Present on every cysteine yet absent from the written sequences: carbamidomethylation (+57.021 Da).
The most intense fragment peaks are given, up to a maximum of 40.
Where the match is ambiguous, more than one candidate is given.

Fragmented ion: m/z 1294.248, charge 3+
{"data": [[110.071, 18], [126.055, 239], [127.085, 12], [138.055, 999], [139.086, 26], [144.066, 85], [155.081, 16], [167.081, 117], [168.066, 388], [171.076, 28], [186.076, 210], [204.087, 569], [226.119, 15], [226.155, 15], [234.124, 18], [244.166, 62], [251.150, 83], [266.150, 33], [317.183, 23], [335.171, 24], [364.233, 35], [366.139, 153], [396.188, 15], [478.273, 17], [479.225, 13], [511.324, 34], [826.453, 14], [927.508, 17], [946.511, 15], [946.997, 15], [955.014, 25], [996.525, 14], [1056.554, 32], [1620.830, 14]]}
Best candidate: LHINYNNLTESVGPLPK carrying about 1972 Da of N-glycan of unsettled composition [90%]
Neutral mass: 3879.722 Da
Matched peaks:
110.071: H immonium
127.085: int GP-CO
138.055: ox HexNAc fragment
144.066: ox HexNAc fragment
155.081: int GP
168.066: ox HexNAc-2H2O
186.076: ox HexNAc-H2O
204.087: ox HexNAc
226.155: y2-H2O
244.166: y2
251.150: b2
364.233: b3
366.139: ox HexHexNAc
478.273: b4
511.324: y5
826.453: y8
927.508: y9
955.014: Y0^2
1056.554: Y1^2

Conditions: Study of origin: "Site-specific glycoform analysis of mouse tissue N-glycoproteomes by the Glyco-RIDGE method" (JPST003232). The sample was sourced from Mus musculus. Recorded for this sample: material: stomach. The peptides result from digestion with trypsin. MS/MS acquired on LTQ Orbitrap Velos.